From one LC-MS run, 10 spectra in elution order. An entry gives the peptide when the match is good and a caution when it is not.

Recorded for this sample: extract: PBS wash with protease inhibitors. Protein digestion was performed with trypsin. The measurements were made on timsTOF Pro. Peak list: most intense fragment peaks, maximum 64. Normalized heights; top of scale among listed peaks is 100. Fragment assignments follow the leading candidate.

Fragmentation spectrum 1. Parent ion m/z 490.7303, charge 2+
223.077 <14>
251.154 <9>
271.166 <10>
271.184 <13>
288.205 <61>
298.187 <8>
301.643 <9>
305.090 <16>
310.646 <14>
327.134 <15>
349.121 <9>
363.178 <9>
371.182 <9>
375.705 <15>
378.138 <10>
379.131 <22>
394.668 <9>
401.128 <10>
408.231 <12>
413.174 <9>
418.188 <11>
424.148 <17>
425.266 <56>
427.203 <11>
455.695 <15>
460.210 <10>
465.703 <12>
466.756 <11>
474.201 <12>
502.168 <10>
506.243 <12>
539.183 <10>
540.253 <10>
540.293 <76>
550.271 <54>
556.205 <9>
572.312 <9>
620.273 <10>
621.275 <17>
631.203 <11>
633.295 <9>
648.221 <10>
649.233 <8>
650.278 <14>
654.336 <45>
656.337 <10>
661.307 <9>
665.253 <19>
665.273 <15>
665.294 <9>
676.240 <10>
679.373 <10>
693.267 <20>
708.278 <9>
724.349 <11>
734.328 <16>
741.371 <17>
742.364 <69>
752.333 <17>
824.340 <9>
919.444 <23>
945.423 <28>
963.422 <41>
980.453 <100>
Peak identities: y2 = 288.205 | y3 = 425.266 | y4 = 540.293 | y5 = 654.336 | y6 = 741.371 | y6++ = 371.182 | b3 = 327.134 | b5 = 556.205 | b6 = 693.267 | y2-NH3 = 271.184 | y3-NH3 = 408.231 | y6-NH3 = 724.349 | b2-NH3 = 223.077 | b4-NH3 = 424.148 | b5-NH3 = 539.183 | b6-NH3 = 676.240 | b7-H2O++ = 394.668 | a6 = 665.273
First choice: (-17.03)-QQSNDHLR
Reliability: 99%
Mods: cyclisation to pyroglutamate on the N-terminus | Formula: C39H61N15O15 | Intensity explained: 35% | Neutral mass: 979.446 Da

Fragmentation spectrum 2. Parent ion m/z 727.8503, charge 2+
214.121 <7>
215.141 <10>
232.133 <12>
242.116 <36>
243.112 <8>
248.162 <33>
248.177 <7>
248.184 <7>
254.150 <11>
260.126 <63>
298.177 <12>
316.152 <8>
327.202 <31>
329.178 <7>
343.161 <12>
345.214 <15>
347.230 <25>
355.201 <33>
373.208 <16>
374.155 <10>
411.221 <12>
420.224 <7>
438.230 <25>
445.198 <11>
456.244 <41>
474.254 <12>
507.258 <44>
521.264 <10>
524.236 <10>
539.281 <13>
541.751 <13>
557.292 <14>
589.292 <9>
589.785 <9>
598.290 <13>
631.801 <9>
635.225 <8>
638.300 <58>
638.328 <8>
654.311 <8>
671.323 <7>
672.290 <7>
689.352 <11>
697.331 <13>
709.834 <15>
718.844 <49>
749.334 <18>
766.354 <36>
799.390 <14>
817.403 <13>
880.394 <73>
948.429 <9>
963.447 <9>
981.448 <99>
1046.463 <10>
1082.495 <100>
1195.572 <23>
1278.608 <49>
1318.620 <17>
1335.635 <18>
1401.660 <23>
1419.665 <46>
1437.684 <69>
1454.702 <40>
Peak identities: y2 = 248.162 | y3 = 347.230 | y4 = 507.258 | y5 = 638.300 | y6 = 766.354 | y7 = 880.394 | y8 = 981.448 | y9 = 1082.495 | y9++ = 541.751 | y10 = 1195.572 | y10++ = 598.290 | b3 = 260.126 | b4 = 373.208 | b5 = 474.254 | b7 = 689.352 | b8 = 817.403 | b9 = 948.429 | y6-NH3 = 749.334 | y8-H2O = 963.447 | y10-H2O++ = 589.292 | y10-NH3++ = 589.785 | y11-H2O = 1278.608 | y12-H2O = 1335.635 | b3-H2O = 242.116 | b4-H2O = 355.201 | b5-H2O = 456.244 | b6-H2O = 557.292 | b7-H2O = 671.323 | b8-H2O = 799.390 | a3 = 232.133 | a4 = 345.214 | p-H2O++ = 718.844 | p = 1454.702
First choice: TGTLTTNQMC(+57.02)VTK
Reliability: 99%
Mods: carbamidomethylation on C10 | Formula: C58H103N17O22S2 | Intensity explained: 69% | Neutral mass: 1453.686 Da

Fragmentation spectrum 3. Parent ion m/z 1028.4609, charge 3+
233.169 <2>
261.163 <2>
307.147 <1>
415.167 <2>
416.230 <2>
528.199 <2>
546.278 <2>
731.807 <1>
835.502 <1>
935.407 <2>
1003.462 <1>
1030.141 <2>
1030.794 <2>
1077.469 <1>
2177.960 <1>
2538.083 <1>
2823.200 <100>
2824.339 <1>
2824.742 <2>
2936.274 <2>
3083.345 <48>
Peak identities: y2 = 307.147 | y19++ = 1003.462 | y21 = 2177.960 | y24 = 2538.083 | y27 = 2823.200 | y28 = 2936.274 | b2 = 261.163 | b5 = 546.278 | y14-NH3++ = 731.807 | a2 = 233.169 | p = 3083.345
First choice: FLPGMEC(+57.02)AGDLEGKVDSC(+57.02)QGDSGGPLVC(+57.02)K
Reliability: 60%
Neutral mass: 3082.361 Da

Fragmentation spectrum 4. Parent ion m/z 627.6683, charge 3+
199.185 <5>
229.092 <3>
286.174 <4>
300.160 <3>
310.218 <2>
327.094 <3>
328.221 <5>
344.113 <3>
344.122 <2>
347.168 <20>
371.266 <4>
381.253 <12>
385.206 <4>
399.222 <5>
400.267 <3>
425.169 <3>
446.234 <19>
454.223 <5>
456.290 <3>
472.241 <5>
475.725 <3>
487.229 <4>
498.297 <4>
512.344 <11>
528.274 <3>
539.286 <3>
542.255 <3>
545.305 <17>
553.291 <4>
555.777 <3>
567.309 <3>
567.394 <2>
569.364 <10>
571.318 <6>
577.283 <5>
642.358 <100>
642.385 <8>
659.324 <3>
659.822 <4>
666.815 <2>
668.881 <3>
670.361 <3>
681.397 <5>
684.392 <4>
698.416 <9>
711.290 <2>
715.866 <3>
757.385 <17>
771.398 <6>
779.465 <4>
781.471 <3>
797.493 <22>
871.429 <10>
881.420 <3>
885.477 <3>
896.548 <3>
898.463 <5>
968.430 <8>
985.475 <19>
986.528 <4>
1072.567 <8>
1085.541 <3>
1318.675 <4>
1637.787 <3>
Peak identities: y3 = 347.168 | y4 = 446.234 | y5 = 545.305 | y6 = 642.358 | y7 = 757.385 | y8 = 871.429 | y9 = 985.475 | b3 = 328.221 | b5 = 512.344 | b6 = 569.364 | b7 = 698.416 | b9 = 896.548 | y5-NH3 = 528.274 | b3-H2O = 310.218 | b4-H2O = 381.253 | b8-H2O = 779.465 | int. NN = 229.092 | int. ITA = 286.174 | int. NND = 344.122 | int. GEVV = 385.206 | int. IGEV = 399.222
First choice: LITAIGEVVNNDPVVGDR
Reliability: 99%
Mods: none | Formula: C81H137N23O28 | Intensity explained: 60% | Neutral mass: 1879.983 Da

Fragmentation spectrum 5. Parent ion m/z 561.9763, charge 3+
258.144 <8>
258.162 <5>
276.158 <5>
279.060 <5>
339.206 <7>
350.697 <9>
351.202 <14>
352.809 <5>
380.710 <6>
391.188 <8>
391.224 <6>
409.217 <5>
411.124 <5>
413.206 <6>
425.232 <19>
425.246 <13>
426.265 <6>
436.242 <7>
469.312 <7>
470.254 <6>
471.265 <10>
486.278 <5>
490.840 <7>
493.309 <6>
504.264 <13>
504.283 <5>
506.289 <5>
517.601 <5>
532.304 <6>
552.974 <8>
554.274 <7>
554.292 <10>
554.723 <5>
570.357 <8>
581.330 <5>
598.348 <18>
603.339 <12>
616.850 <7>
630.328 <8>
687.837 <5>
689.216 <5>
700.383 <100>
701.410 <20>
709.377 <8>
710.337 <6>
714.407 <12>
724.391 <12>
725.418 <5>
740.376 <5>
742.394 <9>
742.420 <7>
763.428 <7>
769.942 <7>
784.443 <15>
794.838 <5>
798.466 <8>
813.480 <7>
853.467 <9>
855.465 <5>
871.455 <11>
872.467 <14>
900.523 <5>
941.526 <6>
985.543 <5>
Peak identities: y2 = 276.158 | y3 = 391.188 | y4 = 504.264 | y5 = 603.339 | y6 = 700.383 | y6++ = 350.697 | y7 = 813.480 | b4 = 469.312 | b5 = 598.348 | b6 = 784.443 | b7 = 871.455 | b7++ = 436.242 | y2-H2O = 258.144 | b3-NH3 = 339.206 | b5-NH3 = 581.330 | b7-H2O = 853.467 | b9-H2O++ = 532.304
First choice: KNILEWSLPVIDEK
Reliability: 99%
Mods: none | Formula: C78H126N18O23 | Intensity explained: 41% | Neutral mass: 1682.907 Da

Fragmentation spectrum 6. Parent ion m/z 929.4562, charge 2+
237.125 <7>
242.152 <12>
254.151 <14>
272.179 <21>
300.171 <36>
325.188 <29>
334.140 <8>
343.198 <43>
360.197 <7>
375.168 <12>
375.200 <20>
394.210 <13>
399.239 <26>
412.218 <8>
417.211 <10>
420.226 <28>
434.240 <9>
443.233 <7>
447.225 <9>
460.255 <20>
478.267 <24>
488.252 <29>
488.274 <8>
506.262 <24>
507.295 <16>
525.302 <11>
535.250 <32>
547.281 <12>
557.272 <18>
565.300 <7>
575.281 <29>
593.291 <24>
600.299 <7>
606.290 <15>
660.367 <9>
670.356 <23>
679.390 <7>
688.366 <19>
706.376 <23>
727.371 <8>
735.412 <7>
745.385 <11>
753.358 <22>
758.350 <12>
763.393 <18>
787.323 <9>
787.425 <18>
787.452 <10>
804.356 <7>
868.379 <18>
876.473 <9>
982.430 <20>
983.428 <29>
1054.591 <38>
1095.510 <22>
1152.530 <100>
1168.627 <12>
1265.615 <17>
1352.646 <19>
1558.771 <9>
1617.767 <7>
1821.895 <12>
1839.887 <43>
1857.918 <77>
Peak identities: y3 = 375.200 | y4 = 488.274 | y7 = 787.425 | y10 = 1054.591 | y11 = 1168.627 | y14 = 1558.771 | b2 = 300.171 | b3 = 399.239 | b6 = 804.356 | b6-NH3 = 787.323 | b12-H2O = 1352.646 | a2 = 272.179
First choice: WLVMC(+57.02)NPGLAEVIAER
Reliability: 90%
Mods: carbamidomethylation on C5 | Formula: C82H132N22O23S2 | Intensity explained: 18% | Neutral mass: 1856.898 Da

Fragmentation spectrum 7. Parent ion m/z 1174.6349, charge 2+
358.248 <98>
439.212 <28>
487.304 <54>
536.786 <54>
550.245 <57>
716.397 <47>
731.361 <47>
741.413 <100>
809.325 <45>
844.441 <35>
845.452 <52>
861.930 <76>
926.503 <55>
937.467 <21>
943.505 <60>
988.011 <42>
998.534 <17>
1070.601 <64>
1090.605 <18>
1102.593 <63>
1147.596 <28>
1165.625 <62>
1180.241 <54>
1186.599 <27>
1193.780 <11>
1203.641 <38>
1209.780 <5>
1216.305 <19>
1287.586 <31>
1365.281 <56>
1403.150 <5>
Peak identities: y7 = 741.413 | y9 = 998.534 | b6 = 731.361 | b7 = 844.441 | b8 = 943.505 | b10 = 1203.641 | b17-NH3++ = 988.011 | p-H2O++ = 1165.625
First choice: ETKKEDLVFIFWAPESAPLK
Reliability: 90%
Mods: none | Formula: C112H170N24O31 | Intensity explained: 29% | Neutral mass: 2347.255 Da

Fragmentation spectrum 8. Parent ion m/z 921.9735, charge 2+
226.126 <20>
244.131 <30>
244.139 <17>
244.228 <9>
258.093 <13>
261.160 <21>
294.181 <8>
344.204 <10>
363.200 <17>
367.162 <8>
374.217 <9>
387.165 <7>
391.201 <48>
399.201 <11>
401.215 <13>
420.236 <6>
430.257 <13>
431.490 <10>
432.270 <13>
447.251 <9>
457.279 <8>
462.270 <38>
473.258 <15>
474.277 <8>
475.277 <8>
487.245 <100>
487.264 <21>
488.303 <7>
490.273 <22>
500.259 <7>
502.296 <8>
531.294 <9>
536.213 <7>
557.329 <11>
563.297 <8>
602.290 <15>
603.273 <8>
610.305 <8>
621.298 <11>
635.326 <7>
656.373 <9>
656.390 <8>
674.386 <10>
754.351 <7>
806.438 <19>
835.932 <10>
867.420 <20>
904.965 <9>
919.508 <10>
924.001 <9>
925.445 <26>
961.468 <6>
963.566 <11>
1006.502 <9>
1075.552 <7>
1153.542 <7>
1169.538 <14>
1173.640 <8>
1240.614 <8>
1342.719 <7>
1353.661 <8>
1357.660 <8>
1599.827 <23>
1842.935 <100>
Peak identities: y2 = 261.160 | y4 = 487.245 | y5 = 602.290 | y8 = 925.445 | y11 = 1240.614 | y12 = 1353.661 | y14 = 1599.827 | y15++ = 835.932 | b3 = 244.131 | b4 = 391.201 | b5 = 490.273 | b7 = 674.386 | b7-H2O = 656.373
First choice: TAAFVLAMLSHVDPENK
Reliability: 99%
Mods: none | Formula: C82H131N21O25S | Intensity explained: 34% | Neutral mass: 1841.932 Da

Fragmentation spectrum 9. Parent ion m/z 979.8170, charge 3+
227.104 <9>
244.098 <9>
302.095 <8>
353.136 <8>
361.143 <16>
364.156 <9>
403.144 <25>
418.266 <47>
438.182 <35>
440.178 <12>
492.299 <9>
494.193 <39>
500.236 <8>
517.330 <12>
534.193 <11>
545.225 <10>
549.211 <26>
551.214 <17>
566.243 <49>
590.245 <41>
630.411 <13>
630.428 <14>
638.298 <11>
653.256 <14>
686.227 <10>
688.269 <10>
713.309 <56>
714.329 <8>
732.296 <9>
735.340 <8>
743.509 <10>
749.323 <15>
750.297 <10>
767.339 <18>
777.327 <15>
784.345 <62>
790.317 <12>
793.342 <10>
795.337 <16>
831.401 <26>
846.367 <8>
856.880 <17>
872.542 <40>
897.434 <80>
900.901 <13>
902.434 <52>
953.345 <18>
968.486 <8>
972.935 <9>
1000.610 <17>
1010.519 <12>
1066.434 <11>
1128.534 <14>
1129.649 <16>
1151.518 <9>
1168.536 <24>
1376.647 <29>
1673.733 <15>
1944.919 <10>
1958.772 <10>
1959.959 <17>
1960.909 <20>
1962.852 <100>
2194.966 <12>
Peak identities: y4 = 418.266 | y5 = 517.330 | y6 = 630.411 | y7 = 743.509 | y8 = 872.542 | y9 = 1000.610 | y10 = 1129.649 | b8 = 831.401 | b9 = 902.434 | b11 = 1128.534 | b12++ = 638.298 | b13 = 1376.647 | b20 = 2194.966 | y9-NH3++ = 492.299 | b4-NH3 = 364.156 | b16-H2O++ = 846.367 | int. EQEI = 500.236 | int. PEFTD = 590.245
First choice: (-17.03)-QTAPIHAEAPEFTDMSVEQEILVTGIK
Reliability: 90%
Mods: cyclisation to pyroglutamate on the N-terminus | Formula: C130H205N31O44S | Intensity explained: 29% | Neutral mass: 2936.429 Da

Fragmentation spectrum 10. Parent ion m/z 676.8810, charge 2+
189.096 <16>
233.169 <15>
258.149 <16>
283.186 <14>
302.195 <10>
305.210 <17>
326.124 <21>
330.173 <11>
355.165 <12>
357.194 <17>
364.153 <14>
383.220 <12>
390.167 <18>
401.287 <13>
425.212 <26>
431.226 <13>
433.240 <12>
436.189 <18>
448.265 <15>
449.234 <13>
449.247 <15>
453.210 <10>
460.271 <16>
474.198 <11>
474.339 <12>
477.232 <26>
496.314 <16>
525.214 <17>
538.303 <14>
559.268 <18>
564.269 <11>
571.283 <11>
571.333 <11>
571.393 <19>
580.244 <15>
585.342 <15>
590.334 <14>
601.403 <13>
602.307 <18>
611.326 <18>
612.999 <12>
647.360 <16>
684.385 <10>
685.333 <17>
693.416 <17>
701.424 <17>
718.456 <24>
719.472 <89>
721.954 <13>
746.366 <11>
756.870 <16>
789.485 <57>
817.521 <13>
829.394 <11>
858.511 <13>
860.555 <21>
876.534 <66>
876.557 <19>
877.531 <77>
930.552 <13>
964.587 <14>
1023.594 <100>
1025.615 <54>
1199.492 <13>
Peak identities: y3 = 401.287 | y5 = 571.393 | y6 = 718.456 | y7 = 789.485 | y8 = 876.534 | y9 = 1023.594 | b4 = 477.232 | b5 = 564.269 | y6-NH3 = 701.424 | y8-H2O = 858.511 | int. FSAF = 453.210
First choice: TDIFSAFVALLR
Reliability: 99%
Mods: none | Formula: C64H101N15O17 | Intensity explained: 27% | Neutral mass: 1351.747 Da